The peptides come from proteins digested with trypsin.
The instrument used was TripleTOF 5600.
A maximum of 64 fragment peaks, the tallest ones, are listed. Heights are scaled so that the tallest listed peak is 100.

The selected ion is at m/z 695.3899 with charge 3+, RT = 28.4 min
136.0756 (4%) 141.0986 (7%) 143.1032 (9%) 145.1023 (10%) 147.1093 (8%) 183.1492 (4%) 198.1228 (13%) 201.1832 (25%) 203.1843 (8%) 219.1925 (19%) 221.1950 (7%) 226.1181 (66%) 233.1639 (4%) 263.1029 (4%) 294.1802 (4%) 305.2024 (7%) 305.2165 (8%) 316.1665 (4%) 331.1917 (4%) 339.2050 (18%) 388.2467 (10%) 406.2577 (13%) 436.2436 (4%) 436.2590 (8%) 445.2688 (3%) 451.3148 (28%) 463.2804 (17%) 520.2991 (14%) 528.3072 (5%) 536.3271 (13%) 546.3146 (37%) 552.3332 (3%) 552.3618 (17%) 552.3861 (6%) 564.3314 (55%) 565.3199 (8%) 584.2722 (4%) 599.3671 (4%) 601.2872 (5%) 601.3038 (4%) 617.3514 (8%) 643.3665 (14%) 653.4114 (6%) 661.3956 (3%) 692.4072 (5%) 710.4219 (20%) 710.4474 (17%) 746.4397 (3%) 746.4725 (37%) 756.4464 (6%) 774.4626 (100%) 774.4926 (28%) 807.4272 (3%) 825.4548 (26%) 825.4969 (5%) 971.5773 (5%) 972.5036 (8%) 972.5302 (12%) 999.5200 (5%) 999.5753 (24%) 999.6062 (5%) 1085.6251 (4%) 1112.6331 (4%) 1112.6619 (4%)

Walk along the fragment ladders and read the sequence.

The uncharged mass of the precursor at m/z 695.3899 (3+) is 2083.148 Da.

y-ion ladder, read starting at the C-terminus, from H2O plus a proton (19.018):
y1 451.3148: +432.2970 = K(+304.21)
y2 552.3618: +101.0470 = T
y3 653.4114: +101.0496 = T
y4 710.4474: +57.0360 = G
y5 825.4548: +115.0074 = D
y6 972.5302: +147.0754 = F
y7 1085.6251: +113.0949 = L/I
From the final y ion to the whole peptide (MH+): 998.53 = a gap (residues unknown)

b series, read from the N-terminus, beginning at a proton (1.007):
b1 406.2577: +405.2504 = T with the terminal +304.21
b2 463.2804: +57.0227 = G
b3 564.3314: +101.0510 = T
b5 774.4626: +210.1312 = a gap that could be L/I + P
b7 999.5753: +225.1127 = a gap that could be P + Q
b8 1112.6619: +113.0866 = L/I

What the steps support is (+304.21)-TGT[210.1312 Da][225.1127 Da]LFDGTTK(+304.21); they leave the rest open. I and L are not distinguished.

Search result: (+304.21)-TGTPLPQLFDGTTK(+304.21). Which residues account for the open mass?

PL weighs 210.137, for the gap of 210.1312.
PQ weighs 225.111, for the gap of 225.1127.
Total: 2083.177 Da calculated, 2083.148 Da from the precursor.

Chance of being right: 99%
Fragment ions: b5 = 774.46; int PQ = 226.12; b3 = 564.33; a5 = 746.47; b3-H2O = 546.31; y1 = 451.31; y5 = 825.45; b7 = 999.58; b2 = 463.28; y4 = 710.45; y2 = 552.36; b4-H2O = 643.37; b1 = 406.26; int PQ-CO = 198.12; a3 = 536.33; y6 = 972.53; y3 = 653.41; b5-H2O = 756.45; a7 = 971.58; b8 = 1112.66; int FD = 263.10; y7 = 1085.63; b2-H2O = 445.27